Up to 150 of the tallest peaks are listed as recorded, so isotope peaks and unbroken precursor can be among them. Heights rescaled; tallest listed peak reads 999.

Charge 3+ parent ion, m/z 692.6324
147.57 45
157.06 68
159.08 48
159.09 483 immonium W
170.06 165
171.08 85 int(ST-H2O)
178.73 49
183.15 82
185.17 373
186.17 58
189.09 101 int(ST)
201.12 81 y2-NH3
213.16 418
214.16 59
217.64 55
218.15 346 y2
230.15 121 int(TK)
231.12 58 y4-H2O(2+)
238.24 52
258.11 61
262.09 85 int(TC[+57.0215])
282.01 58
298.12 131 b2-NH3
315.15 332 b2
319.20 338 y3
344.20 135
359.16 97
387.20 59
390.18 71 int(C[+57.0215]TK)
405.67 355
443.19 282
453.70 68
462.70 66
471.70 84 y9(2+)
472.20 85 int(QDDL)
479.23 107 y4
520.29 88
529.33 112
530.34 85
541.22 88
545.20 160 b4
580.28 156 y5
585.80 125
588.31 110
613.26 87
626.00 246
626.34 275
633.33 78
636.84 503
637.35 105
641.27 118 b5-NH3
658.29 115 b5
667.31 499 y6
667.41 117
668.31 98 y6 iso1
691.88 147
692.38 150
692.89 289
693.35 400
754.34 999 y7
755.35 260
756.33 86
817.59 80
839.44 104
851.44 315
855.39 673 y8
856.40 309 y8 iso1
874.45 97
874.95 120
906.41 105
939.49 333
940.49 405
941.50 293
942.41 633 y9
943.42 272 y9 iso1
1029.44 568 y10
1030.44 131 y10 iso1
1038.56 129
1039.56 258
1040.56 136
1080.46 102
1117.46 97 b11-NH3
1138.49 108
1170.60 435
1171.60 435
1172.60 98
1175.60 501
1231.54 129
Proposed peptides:
1. WQDDLSTGGSSSTSSTC[+57.0215]TKA (near certain, 99%)
Elemental formula: C82H130N24O37S
Source protein: One cut domain family member 2 (ONECUT2, O95948)
Organism: Homo sapiens
Precursor neutral mass: 2074.875 Da

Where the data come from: The sample was prepared from Homo sapiens. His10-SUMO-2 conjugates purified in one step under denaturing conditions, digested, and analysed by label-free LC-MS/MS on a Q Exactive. Sample details: strain: U2OS; extract: His10-SUMO-2 conjugate purification (denaturing). Fragmentation = HCD.